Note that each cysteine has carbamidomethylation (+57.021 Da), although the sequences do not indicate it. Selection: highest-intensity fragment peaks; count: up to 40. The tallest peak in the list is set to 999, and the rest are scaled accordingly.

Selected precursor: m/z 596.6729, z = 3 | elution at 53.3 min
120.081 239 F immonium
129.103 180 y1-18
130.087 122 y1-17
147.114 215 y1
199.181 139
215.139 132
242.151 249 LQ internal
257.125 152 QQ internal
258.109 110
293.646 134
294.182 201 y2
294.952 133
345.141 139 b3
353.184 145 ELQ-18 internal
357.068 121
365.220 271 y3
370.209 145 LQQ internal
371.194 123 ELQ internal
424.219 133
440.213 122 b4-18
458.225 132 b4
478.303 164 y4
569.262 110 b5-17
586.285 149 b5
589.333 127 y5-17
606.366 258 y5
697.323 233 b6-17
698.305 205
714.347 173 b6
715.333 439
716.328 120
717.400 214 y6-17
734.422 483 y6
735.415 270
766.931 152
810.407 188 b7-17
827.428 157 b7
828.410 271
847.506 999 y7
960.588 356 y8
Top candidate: QSELQQLILQQIAFK via the M+1 peak (confidence 0.65) or QSELQQ[Deamidated]LILQQIAFK (confidence 0.20)

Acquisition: Origin (species): Homo sapiens. Protease for the digest: trypsin. How were the ions fragmented? By HCD.